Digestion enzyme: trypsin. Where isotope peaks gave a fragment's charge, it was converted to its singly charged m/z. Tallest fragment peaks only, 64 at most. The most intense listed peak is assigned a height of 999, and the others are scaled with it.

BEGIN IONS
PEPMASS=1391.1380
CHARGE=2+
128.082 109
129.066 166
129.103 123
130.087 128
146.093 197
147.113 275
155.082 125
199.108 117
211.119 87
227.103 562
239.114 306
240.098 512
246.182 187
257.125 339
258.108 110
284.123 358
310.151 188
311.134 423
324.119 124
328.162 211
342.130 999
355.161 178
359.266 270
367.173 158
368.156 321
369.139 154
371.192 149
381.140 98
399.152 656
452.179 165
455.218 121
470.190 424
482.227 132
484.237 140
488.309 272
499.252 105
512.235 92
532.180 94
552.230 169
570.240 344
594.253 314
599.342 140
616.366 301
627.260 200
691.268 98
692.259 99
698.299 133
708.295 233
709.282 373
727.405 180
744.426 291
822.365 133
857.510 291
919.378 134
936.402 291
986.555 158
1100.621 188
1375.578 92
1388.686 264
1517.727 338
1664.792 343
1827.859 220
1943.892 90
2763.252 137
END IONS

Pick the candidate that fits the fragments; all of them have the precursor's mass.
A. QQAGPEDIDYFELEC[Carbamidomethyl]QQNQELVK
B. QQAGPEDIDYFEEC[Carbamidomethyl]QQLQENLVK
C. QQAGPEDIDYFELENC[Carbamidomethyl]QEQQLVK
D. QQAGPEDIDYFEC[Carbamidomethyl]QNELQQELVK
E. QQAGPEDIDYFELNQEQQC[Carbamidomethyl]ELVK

Candidate D, QQAGPEDIDYFEC[Carbamidomethyl]QNELQQELVK. Compare the matched b and y ions: 12 for A, 10 for B, 11 for C, 14 for D and 11 for E.

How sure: 0.99
Fragment annotation: 129.066 = internal AG, 129.103 = y1-H2O, 130.087 = y1-NH3, 147.113 = y1, 155.082 = internal GP, 199.108 = internal PE-CO, 227.103 = internal PE, 239.114 = b2-H2O, 240.098 = b2-NH3, 246.182 = y2, 257.125 = b2, 258.108 = internal QE, 284.123 = internal GPE, 310.151 = b3-H2O, 311.134 = b3-NH3, 324.119 = internal PED-H2O, 328.162 = b3, 342.130 = internal PED, 355.161 = internal AGPE, 359.266 = y3, 367.173 = b4-H2O, 368.156 = b4-NH3, 371.192 = internal ELQ, 399.152 = internal GPED, 488.309 = y4, 499.252 = internal ELQQ, 532.180 = internal EC[Carbamidomethyl]QN, 570.240 = internal PEDID, 594.253 = b6-NH3, 599.342 = y5-NH3, 616.366 = y5, 708.295 = b7-H2O, 709.282 = b7-NH3, 727.405 = y6-NH3, 744.426 = y6, 822.365 = b8-NH3, 857.510 = y7, 936.402 = b9-H2O, 986.555 = y8, 1375.578 = b12-H2O, 1388.686 = y11, 1517.727 = y12, 1664.792 = y13, 1827.859 = y14